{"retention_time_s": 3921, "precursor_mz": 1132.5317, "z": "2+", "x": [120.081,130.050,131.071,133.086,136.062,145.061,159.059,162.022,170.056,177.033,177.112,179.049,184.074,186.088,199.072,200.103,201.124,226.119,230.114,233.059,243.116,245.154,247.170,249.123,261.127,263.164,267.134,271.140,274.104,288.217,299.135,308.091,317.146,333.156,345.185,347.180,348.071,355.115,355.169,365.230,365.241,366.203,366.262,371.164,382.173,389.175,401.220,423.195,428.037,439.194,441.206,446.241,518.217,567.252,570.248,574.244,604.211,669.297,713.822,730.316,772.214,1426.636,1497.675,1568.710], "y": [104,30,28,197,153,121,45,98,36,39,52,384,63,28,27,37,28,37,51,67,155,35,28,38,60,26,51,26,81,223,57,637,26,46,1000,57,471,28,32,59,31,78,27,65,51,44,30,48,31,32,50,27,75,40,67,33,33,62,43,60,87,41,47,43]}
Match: (pyro)-QAAQGQYVHTGSSGAAATQSLFT
Certainty: 0.90
Chemical formula: C97H146N28O35 | Error: -0.7 ppm | From protein: Fructose-bisphosphate aldolase B (Aldob, Q91Y97) | Species: Mus musculus | Measured neutral mass: 2263.049 Da
Matched peaks:
120.081 immonium F
226.119 a3
249.123 y2-H2O
267.134 y2
382.173 b4
439.194 b5
567.252 b6
669.297 b14-H2O++
713.822 b15++
730.316 b7
1426.636 b15
1497.675 b16
1568.710 b17

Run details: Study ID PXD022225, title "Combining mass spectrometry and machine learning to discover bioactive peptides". Sampled organism(s): Mus musculus. Heat-stabilized tissue extracted with 0.5% acetic acid or 6 M urea, 10 kDa MWCO filtration, C8 StageTips, no reduction/alkylation; nano-LC C18 160 min gradient on Q Exactive/QE HF, top6 HCD DDA. Protease: none. Fragmentation used: HCD.